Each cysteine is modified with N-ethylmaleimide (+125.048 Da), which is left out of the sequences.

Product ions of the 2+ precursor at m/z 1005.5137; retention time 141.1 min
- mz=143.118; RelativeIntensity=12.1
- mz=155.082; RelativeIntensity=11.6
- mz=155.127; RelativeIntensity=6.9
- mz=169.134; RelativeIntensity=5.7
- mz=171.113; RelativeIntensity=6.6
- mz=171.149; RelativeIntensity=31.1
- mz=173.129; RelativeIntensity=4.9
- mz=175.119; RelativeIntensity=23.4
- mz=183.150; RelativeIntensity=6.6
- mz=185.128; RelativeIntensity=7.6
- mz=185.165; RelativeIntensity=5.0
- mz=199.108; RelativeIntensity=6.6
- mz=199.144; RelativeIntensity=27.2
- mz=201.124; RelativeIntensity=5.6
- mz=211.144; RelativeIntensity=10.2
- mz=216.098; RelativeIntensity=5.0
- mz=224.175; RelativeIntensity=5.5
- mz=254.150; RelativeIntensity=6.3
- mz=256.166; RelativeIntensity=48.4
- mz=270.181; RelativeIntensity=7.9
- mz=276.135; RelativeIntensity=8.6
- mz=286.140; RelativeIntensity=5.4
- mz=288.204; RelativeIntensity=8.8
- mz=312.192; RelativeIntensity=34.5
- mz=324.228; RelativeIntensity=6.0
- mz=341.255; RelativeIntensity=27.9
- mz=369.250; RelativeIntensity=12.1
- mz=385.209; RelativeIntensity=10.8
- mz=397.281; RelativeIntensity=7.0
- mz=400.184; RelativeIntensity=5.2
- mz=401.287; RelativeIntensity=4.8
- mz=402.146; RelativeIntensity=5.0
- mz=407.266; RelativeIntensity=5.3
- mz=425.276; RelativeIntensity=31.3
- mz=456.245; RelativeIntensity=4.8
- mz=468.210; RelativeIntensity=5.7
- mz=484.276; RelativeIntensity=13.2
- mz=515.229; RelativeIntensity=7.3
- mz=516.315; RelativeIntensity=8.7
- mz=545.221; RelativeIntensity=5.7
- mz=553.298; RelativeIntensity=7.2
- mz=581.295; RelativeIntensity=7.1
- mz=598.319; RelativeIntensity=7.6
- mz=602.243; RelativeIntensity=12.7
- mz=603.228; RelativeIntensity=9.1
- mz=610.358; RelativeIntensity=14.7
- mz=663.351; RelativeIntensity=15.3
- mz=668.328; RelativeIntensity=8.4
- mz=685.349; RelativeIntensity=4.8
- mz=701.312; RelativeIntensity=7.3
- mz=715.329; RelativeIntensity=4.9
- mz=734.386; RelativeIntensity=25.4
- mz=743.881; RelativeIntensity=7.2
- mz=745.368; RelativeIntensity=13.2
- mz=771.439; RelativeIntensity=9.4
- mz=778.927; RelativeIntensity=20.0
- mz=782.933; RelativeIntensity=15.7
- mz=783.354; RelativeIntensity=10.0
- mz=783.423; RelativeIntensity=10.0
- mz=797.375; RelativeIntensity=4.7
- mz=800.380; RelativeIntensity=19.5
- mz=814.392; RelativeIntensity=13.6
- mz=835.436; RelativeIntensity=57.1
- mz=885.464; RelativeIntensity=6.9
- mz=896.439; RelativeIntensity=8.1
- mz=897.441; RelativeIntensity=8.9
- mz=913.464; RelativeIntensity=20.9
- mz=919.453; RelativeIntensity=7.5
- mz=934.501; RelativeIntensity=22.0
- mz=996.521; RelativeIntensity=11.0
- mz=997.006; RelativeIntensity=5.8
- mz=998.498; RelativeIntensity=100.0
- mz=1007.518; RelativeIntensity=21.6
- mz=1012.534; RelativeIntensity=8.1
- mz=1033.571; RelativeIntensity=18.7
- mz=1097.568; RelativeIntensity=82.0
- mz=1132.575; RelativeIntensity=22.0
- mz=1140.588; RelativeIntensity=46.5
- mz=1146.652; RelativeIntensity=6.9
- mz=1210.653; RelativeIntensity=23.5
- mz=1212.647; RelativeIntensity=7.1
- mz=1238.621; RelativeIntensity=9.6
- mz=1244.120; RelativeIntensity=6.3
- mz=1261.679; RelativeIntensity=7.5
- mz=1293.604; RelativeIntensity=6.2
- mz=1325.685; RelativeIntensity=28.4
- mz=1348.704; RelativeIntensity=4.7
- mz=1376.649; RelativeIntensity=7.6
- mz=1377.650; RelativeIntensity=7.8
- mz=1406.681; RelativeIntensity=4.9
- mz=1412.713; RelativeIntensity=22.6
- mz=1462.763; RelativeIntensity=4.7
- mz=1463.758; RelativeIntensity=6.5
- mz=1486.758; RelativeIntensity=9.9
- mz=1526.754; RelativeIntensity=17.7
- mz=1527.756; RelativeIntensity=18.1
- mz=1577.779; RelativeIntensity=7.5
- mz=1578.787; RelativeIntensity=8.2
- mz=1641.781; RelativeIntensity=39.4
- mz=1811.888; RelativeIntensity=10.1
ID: VVGIDNSDIVYTAM(ox)DIIR (very high)
Mods: oxidation on M14 | Explained intensity: 64% | Bonds covered: 16 of 17 | Protein: type I protein arginine methyltransferase (Art3, Q9VFB3) | Protein positions: 269-286 | Taxon: Drosophila melanogaster | Order not fixed by the main ion series: none
What each peak is: y1 (175.119), y2 (288.204), y3 (401.287), y4 (516.315), y5 (663.351), y6 (734.386), y7 (835.436), y8 (998.498), y9 (1097.568), y10 (1210.653), y11 (1325.685), y12 (1412.713), y13 (1526.754), y14 (1641.781), y16 (1811.888), b2 (199.144), b3 (256.166), b4 (369.250), b5 (484.276), b6 (598.319), b7 (685.349), b8 (800.380), b9 (913.464), b10 (1012.534), y7-CH4SO (771.439), y8-CH4SO (934.501), y9-CH4SO (1033.571), y10-CH4SO (1146.652), y11-CH4SO (1261.679), y12-CH4SO (1348.704), y13-CH4SO (1462.763), y14-CH4SO (1577.779), y16-H2O^2 (897.441), b6-NH3 (581.295), b7-NH3 (668.328), b8-NH3 (783.354), b9-NH3 (896.439), a2 (171.149), a4 (341.255), a9 (885.464), parent-NH3^2 (997.006), internal GI-CO (143.118), internal GI (171.113), internal VGI (270.181), internal GID (286.140), internal VGID (385.209), internal GIDN (400.184), y13-CH4SO M+1 (1463.758), y13 M+1 (1527.756), y14-CH4SO M+1 (1578.787)

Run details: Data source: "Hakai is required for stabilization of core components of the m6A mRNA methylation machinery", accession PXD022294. The material is from Drosophila melanogaster. Sample conditions: strain: S2R+; material: cells; silac mix: Hakai knockdown (heavy) vs lacZ control knockdown (light), forward. Peptides were produced with trypsin as the protease. These are HCD spectra acquired on Q Exactive Plus.